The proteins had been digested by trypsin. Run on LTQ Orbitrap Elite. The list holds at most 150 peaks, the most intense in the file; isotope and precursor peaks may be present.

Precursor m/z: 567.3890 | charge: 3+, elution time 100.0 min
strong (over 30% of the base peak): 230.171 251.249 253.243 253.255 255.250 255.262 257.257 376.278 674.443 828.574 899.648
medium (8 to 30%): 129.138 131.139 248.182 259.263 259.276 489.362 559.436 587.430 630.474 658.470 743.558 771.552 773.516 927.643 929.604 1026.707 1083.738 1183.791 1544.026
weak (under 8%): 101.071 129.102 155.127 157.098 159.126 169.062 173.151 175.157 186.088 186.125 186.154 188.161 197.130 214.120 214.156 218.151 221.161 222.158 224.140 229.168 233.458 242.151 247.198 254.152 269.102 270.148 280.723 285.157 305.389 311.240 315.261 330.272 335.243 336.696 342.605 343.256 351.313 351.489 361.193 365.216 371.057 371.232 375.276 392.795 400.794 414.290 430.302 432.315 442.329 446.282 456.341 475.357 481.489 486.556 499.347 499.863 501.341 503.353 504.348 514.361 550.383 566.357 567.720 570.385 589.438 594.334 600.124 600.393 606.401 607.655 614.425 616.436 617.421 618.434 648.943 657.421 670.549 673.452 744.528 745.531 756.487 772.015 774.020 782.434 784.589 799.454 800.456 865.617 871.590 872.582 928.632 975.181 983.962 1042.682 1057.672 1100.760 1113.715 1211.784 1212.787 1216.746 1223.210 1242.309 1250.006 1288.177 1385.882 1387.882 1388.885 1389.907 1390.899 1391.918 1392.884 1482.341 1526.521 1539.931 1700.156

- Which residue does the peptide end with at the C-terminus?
  Lysine (K).

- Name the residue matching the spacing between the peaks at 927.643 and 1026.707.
  Gap 99.064: valine (V), residue mass 99.068.

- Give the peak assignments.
  101.071 = Imm-Q, 129.138 = tag reporter, 131.139 = tag reporter, 230.171 = cleaved tag, 242.151 = internal AIG, 285.157 = internal VGQ, 376.278 = y1, 489.362 = y2, 559.436 = a1, 587.430 = b1, 600.393 = y3-NH3, 606.401 = b8++, 617.421 = y3, 630.474 = a2, 657.421 = y4-NH3, 658.470 = b2, 674.443 = y4, 743.558 = a3, 756.487 = y5-NH3, 771.552 = b3, 773.516 = y5, 828.574 = b4, 872.582 = y6, 899.648 = a5, 927.643 = b5, 929.604 = y7, 1026.707 = b6, 1042.682 = y8, 1083.738 = b7, 1113.715 = y9, 1183.791 = a8, 1211.784 = b8, 1212.787 = b8 iso1, 1700.156 = parent

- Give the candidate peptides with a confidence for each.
  [TMT6plex]-K[TMT6plex]AIGVVGQIK[TMT6plex]
Reliability: 99%

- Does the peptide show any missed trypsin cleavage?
  1, located after K1.

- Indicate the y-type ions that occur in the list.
  y1, y2, y3, y4, y5, y6, y7, y8 and y9.

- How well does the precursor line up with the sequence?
  The error is +7.2 ppm, given a calculated m/z of 567.3849.